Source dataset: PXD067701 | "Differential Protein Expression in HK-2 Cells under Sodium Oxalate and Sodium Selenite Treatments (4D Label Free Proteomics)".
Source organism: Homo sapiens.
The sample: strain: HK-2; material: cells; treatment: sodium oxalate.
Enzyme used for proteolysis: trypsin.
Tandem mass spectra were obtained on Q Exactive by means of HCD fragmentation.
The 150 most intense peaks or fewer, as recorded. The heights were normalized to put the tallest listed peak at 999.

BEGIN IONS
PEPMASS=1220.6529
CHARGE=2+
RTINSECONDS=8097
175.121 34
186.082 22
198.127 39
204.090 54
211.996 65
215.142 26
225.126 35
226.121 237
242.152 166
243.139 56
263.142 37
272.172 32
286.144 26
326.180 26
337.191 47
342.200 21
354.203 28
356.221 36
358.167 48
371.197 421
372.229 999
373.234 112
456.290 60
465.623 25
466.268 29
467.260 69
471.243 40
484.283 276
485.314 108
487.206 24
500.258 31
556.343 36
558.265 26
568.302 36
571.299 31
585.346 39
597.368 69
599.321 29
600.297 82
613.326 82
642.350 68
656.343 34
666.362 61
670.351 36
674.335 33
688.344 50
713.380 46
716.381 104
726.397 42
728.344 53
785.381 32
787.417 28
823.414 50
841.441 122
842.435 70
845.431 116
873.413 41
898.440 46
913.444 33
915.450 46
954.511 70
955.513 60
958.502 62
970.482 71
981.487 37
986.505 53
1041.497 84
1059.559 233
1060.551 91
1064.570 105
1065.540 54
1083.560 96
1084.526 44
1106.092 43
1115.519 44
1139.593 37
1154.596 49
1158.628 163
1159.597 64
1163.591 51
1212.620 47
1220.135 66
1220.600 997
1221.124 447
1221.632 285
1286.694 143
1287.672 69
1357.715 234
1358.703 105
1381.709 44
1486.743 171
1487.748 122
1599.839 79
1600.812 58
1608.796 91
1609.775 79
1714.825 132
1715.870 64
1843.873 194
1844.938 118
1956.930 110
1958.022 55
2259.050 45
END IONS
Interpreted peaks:
- 198.127: internal-PQ-CO
- 215.142: internal-TL
- 225.126: b2-NH3+
- 226.121: internal-PQ
- 242.152: b2+
- 356.221: internal-EII
- 371.197: b3+
- 372.229: y3+
- 373.234: y3+ isotope
- 466.268: b4-H2O+
- 467.260: b4-NH3+
- 484.283: b4+
- 485.314: y4+
- 487.206: internal-EDLE
- 556.343: y5+
- 571.299: y10-NH3++
- 597.368: b5+
- 670.351: y12-H2O++
- 716.381: y6+
- 726.397: b6+
- 823.414: b7-H2O+
- 841.441: b7+
- 845.431: y7+
- 913.444: y16-H2O++
- 954.511: b8+
- 955.513: b8+ isotope
- 958.502: y8+
- 970.482: y17-NH3++
- 1059.559: y9+
- 1065.540: b9-H2O+
- 1083.560: b9+
- 1154.596: b10+
- 1158.628: y10+
- 1286.694: y11+
- 1357.715: y12+
- 1381.709: b12+
- 1486.743: y13+
- 1487.748: y13+ isotope
- 1599.839: y14+
Top hit: IQEIIEDLEAQVTLEC[Carbamidomethyl]AIPQK
Confidence: 0.99
Mods: carbamidomethylation on C16 | Molecular formula: C106H178N26O37S | Monoisotopic mass: 2439.2567 Da | Cleavages seen: 17 of 20 | From protein: Vigilin (HDLBP, Q00341) | Protein positions: 863-883 | Taxon: Homo sapiens | Measured neutral mass: 2439.291 Da